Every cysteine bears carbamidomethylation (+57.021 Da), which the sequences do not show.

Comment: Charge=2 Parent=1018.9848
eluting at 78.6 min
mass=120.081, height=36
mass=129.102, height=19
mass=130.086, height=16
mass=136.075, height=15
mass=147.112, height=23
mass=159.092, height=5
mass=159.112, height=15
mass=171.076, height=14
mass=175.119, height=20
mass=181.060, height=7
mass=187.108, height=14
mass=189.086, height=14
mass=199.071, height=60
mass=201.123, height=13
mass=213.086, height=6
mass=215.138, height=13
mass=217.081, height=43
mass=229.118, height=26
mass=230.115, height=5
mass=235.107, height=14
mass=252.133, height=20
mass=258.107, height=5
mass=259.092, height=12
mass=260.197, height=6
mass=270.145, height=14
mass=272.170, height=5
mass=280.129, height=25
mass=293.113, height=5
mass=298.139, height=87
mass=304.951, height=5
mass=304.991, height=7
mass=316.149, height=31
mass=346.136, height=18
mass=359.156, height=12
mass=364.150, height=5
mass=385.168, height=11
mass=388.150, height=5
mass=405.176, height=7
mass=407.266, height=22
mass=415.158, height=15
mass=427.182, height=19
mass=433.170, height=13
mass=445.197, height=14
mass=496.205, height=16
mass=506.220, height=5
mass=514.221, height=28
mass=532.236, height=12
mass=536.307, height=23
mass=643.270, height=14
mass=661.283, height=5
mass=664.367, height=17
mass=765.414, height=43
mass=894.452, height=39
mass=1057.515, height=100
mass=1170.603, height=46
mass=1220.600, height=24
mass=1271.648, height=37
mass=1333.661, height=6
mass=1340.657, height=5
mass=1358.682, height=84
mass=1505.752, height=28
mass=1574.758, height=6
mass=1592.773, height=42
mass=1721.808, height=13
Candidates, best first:
1. ESVESFSTLYETQEFLK [secure, 99%]
Mods: none
Chemical formula: C92H137N19O33
Calculated mass: 2035.9626 Da
Intensity explained: 77%
Cleavages seen: 15 of 16
From protein: Sterile alpha motif domain-containing protein 15 (Samd15, F6XZJ7)
Protein positions: 411-427
Protein's organism: Mus musculus
Observed mass: 2035.955 Da
Interpreted peaks:
- 1057.515: y8+
- 298.139: b3-H2O+
- 1358.682: y11+
- 199.071: b2-H2O+
- 1170.603: y9+
- 217.081: b2+
- 765.414: y6+
- 1592.773: y13+
- 894.452: y7+
- 1271.648: y10+
- 120.081: imm(F)
- 316.149: b3+
- 1505.752: y12+
- 229.118: int(VE)
- 147.112: y1+
- 536.307: y4+
- 407.266: y3+
- 129.102: y1-H2O+
- 427.182: b4-H2O+
- 664.367: y5+
- 130.086: y1-NH3+
- 159.112: int(SV-CO)
- 136.075: imm(Y)
- 235.107: int(SF)
- 445.197: b4+
- 187.108: int(SV)
- 189.086: a2+
- 1721.808: y14+
- 215.138: int(TL)
- 201.123: int(VE-CO)
- 359.156: int(ETQ)
- 405.176: int(QEF)
- 260.197: y2+
- 1574.758: y13-H2O+
- 364.150: int(ESF)
- 293.113: int(YE)
- 230.115: int(TQ)
- 258.107: int(QE)
- 506.220: int(TQEF)
- 661.283: b6-H2O+
- 1340.657: y11-H2O+

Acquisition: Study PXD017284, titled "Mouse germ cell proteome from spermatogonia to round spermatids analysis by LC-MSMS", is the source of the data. Sample from Mus musculus. Recorded for this sample: material: male germ cells; time: round spermatids; fraction: fraction 1. Protease used: trypsin. Peptides were fragmented with HCD and the spectra were recorded on Q Exactive HF.